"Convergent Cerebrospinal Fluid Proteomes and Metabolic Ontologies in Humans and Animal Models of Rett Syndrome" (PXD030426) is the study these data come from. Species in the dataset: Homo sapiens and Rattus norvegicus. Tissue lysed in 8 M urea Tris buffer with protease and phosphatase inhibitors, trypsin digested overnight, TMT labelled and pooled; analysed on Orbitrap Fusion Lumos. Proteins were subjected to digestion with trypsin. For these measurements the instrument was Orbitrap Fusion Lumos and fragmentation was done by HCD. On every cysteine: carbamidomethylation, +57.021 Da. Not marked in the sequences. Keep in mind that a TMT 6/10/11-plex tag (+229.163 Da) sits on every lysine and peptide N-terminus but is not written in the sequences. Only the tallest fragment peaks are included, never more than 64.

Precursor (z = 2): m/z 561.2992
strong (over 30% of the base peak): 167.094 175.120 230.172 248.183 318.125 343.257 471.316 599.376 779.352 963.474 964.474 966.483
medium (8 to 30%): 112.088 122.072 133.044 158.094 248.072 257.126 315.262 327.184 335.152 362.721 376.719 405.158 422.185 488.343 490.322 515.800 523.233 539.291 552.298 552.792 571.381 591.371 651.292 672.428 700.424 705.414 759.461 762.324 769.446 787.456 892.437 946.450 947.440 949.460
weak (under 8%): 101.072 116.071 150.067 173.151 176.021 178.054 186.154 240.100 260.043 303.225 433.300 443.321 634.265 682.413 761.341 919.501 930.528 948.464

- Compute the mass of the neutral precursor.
  1120.584 Da. Working: subtract the proton mass 1.00728 from the m/z, then multiply by 2.

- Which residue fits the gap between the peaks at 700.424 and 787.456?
  Between the peaks lies a gap of 87.032, matching serine (S), for which the residue mass is 87.032.

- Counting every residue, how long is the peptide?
  The peptide is 7 residues long.

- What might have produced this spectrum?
  LQQTSCR
Confidence: near certain, 99%

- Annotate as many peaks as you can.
  101.07 → immonium Q
112.09 → immonium R-NH3
133.04 → immonium C(cam)
158.09 → y1-NH3
175.12 → y1
230.17 → tag ion
315.26 → a1
318.13 → y2-NH3
335.15 → y2
343.26 → b1
405.16 → y3-NH3
422.19 → y3
443.32 → a2
471.32 → b2
523.23 → y4
552.30 → p-H2O²⁺
552.79 → p-NH3²⁺
571.38 → a3
599.38 → b3
634.27 → y5-NH3
651.29 → y5
672.43 → a4
682.41 → b4-H2O
700.42 → b4
759.46 → a5
761.34 → y6-H2O
762.32 → y6-NH3
769.45 → b5-H2O
779.35 → y6
787.46 → b5

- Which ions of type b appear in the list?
  b1, b2, b3, b4 and b5.

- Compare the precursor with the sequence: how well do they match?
  We calculate m/z 561.3004, so the error is -2.1 ppm.